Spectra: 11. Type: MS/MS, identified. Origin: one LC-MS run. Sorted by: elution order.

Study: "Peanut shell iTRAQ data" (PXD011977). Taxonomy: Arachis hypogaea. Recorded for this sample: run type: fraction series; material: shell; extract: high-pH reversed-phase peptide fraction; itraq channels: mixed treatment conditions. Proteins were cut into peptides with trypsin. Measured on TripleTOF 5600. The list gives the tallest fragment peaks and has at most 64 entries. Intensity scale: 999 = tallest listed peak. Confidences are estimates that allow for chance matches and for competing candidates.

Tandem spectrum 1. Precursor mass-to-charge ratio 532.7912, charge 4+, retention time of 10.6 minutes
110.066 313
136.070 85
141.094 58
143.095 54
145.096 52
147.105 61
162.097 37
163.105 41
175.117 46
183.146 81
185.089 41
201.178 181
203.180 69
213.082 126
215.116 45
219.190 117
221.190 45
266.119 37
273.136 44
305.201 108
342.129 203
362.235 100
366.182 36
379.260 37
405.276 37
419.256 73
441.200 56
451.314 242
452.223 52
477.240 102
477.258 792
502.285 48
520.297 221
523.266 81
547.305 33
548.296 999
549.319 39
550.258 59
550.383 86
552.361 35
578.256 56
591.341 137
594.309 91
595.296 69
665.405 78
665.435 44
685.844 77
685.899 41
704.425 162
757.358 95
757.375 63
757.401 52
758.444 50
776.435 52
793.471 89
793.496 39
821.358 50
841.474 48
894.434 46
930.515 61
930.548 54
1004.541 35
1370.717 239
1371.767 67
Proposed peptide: (+304.21)-GDAPLPDEVHQDVK(+304.21), probability 99%
Calculated monoisotopic mass: 2127.1422 Da; Explained intensity: 48%; Cleavages seen: 9 of 13; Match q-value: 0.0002; Order not shown by the fragments: P4-L5, P6-V9
Explained peaks:
* 451.314 = y1
* 550.383 = y2
* 665.405 = y3
* 793.471 = y4
* 930.515 = y5
* 1370.717 = y9
* 362.235 = b1
* 477.258 = b2
* 548.296 = b3
* 758.444 = b5
* 776.435 = y4-NH3
* 520.297 = a3
* 342.129 = PDE internal
* 578.256 = PDEVH internal
Probably co-isolated: (+304.21)-NTALHYAAGYGR, charge 3, m/z 533.28; its peaks: y1 175.117, y4 452.223, b3 591.341, b4 704.425, y7 757.358, b5 841.474, b6 1004.541

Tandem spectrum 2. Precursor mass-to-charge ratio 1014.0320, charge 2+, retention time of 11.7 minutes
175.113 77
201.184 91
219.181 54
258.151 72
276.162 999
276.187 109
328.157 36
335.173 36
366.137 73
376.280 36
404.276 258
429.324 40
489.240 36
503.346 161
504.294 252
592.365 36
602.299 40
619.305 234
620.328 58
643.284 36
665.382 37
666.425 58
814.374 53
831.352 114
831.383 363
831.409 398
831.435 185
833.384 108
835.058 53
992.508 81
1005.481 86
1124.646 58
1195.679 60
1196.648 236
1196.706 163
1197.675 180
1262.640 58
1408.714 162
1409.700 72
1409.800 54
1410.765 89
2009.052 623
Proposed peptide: (+304.21)-VVYTTGRDPDDLDTR, probability 90%
Calculated monoisotopic mass: 2026.0274 Da; Explained intensity: 44%; Cleavages seen: 6 of 14; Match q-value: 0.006; Species: Arachis hypogaea; Order not shown by the fragments: T4-D8, P9-D10, D11-D13, T14-R15
Explained peaks:
* 276.162 = y2
* 619.305 = y5
* 831.383 = y7
* 404.276 = b1
* 503.346 = b2
* 666.425 = b3
* 1196.648 = b8
* 1408.714 = b10
* 258.151 = y2-H2O
* 376.280 = a1
* 1005.481 = prec-NH3++

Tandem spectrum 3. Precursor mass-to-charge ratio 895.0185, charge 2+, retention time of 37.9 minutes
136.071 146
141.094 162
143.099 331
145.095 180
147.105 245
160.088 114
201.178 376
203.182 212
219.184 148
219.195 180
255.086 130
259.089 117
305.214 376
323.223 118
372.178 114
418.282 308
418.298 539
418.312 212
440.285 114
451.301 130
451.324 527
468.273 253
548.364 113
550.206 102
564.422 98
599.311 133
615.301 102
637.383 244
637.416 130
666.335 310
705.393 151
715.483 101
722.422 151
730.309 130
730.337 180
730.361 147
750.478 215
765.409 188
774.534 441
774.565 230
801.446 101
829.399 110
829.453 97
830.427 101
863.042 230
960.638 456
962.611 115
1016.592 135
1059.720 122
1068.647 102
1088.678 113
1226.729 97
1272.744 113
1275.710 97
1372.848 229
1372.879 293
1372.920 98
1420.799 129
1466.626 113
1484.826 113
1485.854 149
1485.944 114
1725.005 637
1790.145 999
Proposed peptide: (+304.21)-YM(+15.99)DVPILWK(+304.21), probability 90%
Calculated monoisotopic mass: 1788.0105 Da; Explained intensity: 22%; Cleavages seen: 6 of 8; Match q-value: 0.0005; Species: Arachis hypogaea; Order not shown by the fragments: P5-I6, L7-W8
Explained peaks:
* 451.324 = y1
* 750.478 = y3
* 960.638 = y5
* 468.273 = b1
* 615.301 = b2
* 730.337 = b3
* 829.399 = b4
* 666.335 = b3-CH4SO
* 765.409 = b4-CH4SO
* 440.285 = a1
* 305.214 = cleaved tag

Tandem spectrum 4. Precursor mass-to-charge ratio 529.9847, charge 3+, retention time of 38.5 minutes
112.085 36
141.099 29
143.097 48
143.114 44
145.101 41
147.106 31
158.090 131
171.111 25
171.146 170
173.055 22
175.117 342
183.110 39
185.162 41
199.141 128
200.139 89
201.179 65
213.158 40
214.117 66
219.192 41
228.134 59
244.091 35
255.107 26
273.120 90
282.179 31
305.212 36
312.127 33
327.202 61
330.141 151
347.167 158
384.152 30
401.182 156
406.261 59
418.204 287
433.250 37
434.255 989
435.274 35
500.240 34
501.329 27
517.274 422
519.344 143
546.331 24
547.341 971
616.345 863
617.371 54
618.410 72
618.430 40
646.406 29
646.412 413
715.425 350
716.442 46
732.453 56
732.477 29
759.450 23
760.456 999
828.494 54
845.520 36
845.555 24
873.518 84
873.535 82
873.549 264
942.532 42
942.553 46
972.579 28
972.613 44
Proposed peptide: (+304.21)-ELVNLVVVAGDR, probability 99%
Calculated monoisotopic mass: 1586.9299 Da; Explained intensity: 73%; Cleavages seen: 10 of 11; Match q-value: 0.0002; Order not shown by the fragments: G10-D11
Explained peaks:
* 175.117 = y1
* 347.167 = y3
* 418.204 = y4
* 517.274 = y5
* 616.345 = y6
* 828.494 = y8
* 942.532 = y9
* 434.255 = b1
* 547.341 = b2
* 646.406 = b3
* 760.456 = b4
* 873.535 = b5
* 972.613 = b6
* 158.090 = y1-NH3
* 273.120 = y2-NH3
* 330.141 = y3-NH3
* 401.182 = y4-NH3
* 500.240 = y5-NH3
* 406.261 = a1
* 519.344 = a2
* 618.410 = a3
* 732.453 = a4
* 173.055 = GD internal
* 200.139 = NL-CO internal
* 213.158 = LV internal
* 214.117 = VN internal
* 228.134 = NL internal
* 244.091 = AGD internal
* 327.202 = LVN internal
* 305.212 = cleaved tag

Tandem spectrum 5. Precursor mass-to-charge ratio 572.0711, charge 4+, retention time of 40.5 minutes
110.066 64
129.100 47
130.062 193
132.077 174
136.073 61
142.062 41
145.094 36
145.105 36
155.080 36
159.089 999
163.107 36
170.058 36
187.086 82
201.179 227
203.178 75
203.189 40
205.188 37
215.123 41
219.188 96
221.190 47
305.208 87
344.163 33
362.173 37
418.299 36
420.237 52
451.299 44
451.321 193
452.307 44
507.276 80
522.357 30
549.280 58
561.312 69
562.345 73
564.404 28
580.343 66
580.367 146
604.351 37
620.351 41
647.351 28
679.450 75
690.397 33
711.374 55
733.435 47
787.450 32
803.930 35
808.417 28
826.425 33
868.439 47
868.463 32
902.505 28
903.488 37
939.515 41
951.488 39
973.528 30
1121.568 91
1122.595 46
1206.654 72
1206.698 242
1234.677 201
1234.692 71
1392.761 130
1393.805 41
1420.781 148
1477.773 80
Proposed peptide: (+304.21)-DEYRVPGLWWVEK(+304.21), probability 99%
Calculated monoisotopic mass: 2284.2466 Da; Explained intensity: 43%; Cleavages seen: 10 of 12; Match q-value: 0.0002; Order not shown by the fragments: V5-G7
Explained peaks:
* 451.321 = y1
* 580.367 = y2
* 787.450 = y10++
* 420.237 = b1
* 549.280 = b2
* 868.439 = b4
* 1121.568 = b7
* 1234.677 = b8
* 1420.781 = b9
* 803.930 = b10++
* 562.345 = y2-H2O
* 1392.761 = a9
* 155.080 = PG internal
* 136.073 = immonium Y
* 159.089 = immonium W

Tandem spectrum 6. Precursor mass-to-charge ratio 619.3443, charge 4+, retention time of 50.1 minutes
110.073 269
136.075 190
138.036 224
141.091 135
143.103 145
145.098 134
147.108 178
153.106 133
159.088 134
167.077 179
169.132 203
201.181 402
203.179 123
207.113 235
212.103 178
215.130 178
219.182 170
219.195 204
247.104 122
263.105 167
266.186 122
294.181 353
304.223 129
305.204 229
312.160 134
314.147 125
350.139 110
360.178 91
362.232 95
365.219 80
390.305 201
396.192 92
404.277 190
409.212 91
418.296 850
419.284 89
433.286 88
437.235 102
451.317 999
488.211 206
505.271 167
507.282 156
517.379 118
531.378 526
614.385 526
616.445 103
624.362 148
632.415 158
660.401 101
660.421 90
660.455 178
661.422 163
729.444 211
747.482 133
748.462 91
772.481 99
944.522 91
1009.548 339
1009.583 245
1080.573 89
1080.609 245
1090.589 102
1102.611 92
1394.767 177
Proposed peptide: (+304.21)-ILESFDAPPVPNFEYK(+304.21), probability 90%
Calculated monoisotopic mass: 2473.3354 Da; Explained intensity: 39%; Cleavages seen: 7 of 15; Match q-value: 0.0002; Order not shown by the fragments: S4-D6, P8-E14
Explained peaks:
* 451.317 = y1
* 614.385 = y2
* 1394.767 = y9
* 418.296 = b1
* 531.378 = b2
* 660.421 = b3
* 1009.548 = b6
* 437.235 = y4-NH3++
* 729.444 = b4-H2O
* 390.305 = a1
* 294.181 = PPV internal
* 365.219 = APPV internal
* 488.211 = PNFE internal
* 136.075 = immonium Y

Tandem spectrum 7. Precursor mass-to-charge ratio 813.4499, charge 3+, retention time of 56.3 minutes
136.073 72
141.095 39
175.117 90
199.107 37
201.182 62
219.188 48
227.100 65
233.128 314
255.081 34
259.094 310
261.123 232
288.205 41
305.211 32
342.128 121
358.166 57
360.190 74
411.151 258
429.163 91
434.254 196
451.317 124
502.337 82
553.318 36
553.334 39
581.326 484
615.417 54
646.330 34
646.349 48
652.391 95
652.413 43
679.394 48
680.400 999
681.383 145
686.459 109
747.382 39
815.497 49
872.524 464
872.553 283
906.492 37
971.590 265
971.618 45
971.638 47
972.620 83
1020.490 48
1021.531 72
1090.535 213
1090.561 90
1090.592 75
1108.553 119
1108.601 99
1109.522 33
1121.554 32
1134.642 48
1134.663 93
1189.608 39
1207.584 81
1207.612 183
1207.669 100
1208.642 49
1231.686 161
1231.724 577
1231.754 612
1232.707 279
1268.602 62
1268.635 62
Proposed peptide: (+304.21)-EFVPEDSVPYVGEALTILR, probability 99%
Calculated monoisotopic mass: 2437.3047 Da; Explained intensity: 53%; Cleavages seen: 16 of 18; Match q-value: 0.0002; Order not shown by the fragments: P4-E5, T16-I17
Explained peaks:
* 175.117 = y1
* 288.205 = y2
* 502.337 = y4
* 615.417 = y5
* 686.459 = y6
* 815.497 = y7
* 872.524 = y8
* 971.590 = y9
* 1134.642 = y10
* 1231.686 = y11
* 434.254 = b1
* 581.326 = b2
* 680.400 = b3
* 906.492 = b5
* 1021.531 = b6
* 1108.553 = b7
* 1207.612 = b8
* 1090.535 = b7-H2O
* 1189.608 = b8-H2O
* 553.334 = a2
* 652.391 = a3
* 233.128 = PY-CO internal
* 261.123 = PY internal
* 342.128 = PED internal
* 360.190 = VPY internal
* 429.163 = PEDS internal
* 136.073 = immonium Y

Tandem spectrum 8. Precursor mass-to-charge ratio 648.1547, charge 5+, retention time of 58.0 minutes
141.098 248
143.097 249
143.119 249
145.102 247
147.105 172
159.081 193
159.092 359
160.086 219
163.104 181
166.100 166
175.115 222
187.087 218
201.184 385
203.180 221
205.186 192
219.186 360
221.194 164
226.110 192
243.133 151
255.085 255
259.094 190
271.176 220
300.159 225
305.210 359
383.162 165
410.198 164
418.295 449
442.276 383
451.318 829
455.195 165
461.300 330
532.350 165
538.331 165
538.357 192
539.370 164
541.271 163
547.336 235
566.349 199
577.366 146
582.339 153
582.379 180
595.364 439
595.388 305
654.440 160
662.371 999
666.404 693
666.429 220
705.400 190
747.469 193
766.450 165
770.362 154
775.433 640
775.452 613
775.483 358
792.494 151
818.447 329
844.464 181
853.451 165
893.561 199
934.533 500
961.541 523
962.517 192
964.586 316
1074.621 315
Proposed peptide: (+304.21)-LEDLWLNDNQIDSLEGIAGAVAGSK(+304.21), probability 90%
Calculated monoisotopic mass: 3235.7186 Da; Explained intensity: 36%; Cleavages seen: 11 of 24; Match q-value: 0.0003; Order not shown by the fragments: N7-I17, A18-V21
Explained peaks:
* 451.318 = y1
* 538.357 = y2
* 595.364 = y3
* 666.404 = y4
* 964.586 = y8
* 418.295 = b1
* 547.336 = b2
* 662.371 = b3
* 775.452 = b4
* 961.541 = b5
* 1074.621 = b6
* 577.366 = y3-H2O
* 747.469 = y5-H2O
* 300.159 = LEG internal
* 159.092 = immonium W

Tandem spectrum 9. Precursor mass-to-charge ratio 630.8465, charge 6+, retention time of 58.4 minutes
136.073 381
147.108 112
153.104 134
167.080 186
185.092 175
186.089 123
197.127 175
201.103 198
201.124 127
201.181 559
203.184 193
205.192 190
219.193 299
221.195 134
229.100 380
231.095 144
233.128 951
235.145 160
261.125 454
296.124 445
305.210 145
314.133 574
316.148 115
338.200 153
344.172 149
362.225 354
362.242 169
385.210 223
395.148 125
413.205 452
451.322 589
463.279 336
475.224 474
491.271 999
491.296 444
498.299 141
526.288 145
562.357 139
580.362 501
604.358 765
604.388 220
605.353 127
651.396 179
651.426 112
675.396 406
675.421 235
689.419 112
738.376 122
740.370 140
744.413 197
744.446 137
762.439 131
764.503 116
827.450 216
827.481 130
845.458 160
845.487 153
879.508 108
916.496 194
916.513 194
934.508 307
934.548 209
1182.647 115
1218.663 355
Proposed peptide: (+304.21)-GELASTAVNAPMVPSEVLTELQPYVDLAEK(+304.21), probability 90%
Calculated monoisotopic mass: 3779.0164 Da; Explained intensity: 45%; Cleavages seen: 10 of 29; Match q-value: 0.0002; Order not shown by the fragments: G1-E2, T6-A7, V8-A10, P11-V25, D26-L27
Explained peaks:
* 451.322 = y1
* 580.362 = y2
* 651.396 = y3
* 879.508 = y5
* 491.271 = b2
* 604.358 = b3
* 675.396 = b4
* 762.439 = b5
* 934.508 = b7
* 1218.663 = b10
* 562.357 = y2-H2O
* 744.413 = b5-H2O
* 845.458 = b6-H2O
* 916.496 = b7-H2O
* 463.279 = a2
* 296.124 = PSE-H2O internal
* 314.133 = PSE internal
* 316.148 = SEV internal
* 413.205 = VPSE internal
* 526.288 = PSEVL internal
* 136.073 = immonium Y
* 305.210 = cleaved tag

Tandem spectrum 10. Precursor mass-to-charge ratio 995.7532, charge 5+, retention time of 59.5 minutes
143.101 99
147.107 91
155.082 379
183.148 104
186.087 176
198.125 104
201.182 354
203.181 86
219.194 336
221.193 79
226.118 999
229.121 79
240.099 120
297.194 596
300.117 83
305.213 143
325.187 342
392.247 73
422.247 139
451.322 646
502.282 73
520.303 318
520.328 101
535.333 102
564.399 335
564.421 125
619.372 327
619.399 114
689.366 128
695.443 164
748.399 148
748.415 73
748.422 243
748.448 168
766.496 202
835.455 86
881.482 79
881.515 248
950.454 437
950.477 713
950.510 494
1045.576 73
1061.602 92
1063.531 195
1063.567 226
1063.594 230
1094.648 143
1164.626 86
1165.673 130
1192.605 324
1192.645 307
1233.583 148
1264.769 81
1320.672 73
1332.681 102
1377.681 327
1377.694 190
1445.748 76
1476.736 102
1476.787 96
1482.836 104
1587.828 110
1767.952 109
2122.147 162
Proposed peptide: (+304.21)-SQVESDLEQGVPGAVPIPSDDAGK(+304.21)EEVIAALVANVDAMIK(+304.21), probability 90%
Calculated monoisotopic mass: 4973.6675 Da; Explained intensity: 44%; Cleavages seen: 17 of 39; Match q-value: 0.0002; Order not shown by the fragments: P12-I17, P18-V32, A33-V35, D36-A37
Explained peaks:
* 451.322 = y1
* 564.399 = y2
* 695.443 = y3
* 881.515 = y5
* 1165.673 = y8
* 1482.836 = y23++
* 392.247 = b1
* 520.303 = b2
* 619.372 = b3
* 748.415 = b4
* 835.455 = b5
* 950.477 = b6
* 1063.567 = b7
* 1192.605 = b8
* 1320.672 = b9
* 1377.681 = b10
* 1476.736 = b11
* 226.118 = PGA internal
* 325.187 = VPGA internal
* 305.213 = cleaved tag

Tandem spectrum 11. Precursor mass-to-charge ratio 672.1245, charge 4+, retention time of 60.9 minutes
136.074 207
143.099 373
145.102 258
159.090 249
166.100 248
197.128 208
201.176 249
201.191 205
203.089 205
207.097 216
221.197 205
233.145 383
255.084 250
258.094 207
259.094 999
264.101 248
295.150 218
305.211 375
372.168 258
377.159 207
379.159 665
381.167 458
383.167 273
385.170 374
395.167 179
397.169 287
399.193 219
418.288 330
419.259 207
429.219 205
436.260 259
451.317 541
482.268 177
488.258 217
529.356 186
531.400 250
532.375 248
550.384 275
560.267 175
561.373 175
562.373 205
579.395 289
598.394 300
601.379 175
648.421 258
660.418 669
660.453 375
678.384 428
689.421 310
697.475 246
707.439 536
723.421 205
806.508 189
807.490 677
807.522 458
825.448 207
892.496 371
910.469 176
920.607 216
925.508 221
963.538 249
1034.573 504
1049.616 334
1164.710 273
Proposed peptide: (+304.21)-ILEFIEDVTSNADQVQQK(+304.21), probability 90%
Calculated monoisotopic mass: 2684.4482 Da; Explained intensity: 19%; Cleavages seen: 6 of 17; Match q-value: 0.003; Order not shown by the fragments: I1-E3, I5-E6, D7-Q14
Explained peaks:
* 451.317 = y1
* 707.439 = y3
* 806.508 = y4
* 660.418 = b3
* 807.490 = b4
* 1049.616 = b6
* 689.421 = y3-H2O
* 305.211 = cleaved tag